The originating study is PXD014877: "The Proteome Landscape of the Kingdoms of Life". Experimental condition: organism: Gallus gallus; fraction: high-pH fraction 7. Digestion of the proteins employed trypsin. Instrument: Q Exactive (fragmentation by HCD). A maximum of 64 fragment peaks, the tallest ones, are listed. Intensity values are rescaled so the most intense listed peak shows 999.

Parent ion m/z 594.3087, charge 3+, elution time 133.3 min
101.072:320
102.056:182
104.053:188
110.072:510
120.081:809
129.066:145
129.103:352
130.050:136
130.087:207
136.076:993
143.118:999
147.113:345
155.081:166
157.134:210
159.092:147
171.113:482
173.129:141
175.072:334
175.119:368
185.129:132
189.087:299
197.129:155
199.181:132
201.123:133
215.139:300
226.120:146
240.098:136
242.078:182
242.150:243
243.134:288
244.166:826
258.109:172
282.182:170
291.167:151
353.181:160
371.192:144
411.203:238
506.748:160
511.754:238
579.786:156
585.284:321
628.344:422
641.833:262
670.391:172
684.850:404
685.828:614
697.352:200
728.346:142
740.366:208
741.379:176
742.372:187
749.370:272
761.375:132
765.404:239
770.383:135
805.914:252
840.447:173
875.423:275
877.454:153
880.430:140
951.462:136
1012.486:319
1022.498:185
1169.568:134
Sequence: GLLESGLVHFSEDHIK (good, 90%)
PTMs: none
Elemental formula: C80H125N21O25
Calculated mass: 1779.9155 Da
Precursor error: -6.3 ppm
Matched intensity: 34%
Neutral mass: 1779.904 Da
Peaks accounted for: 143.118 -> a2, 120.081 -> imm F, 110.072 -> imm H, 171.113 -> b2, 684.850 -> y12++, 129.103 -> y1-H2O, 147.113 -> y1, 1012.486 -> y8, 875.423 -> y7, 749.370 -> y13++, 805.914 -> y14++, 740.366 -> y13-H2O++, 130.087 -> y1-NH3, 102.056 -> imm E, 506.748 -> y8++, 761.375 -> b14++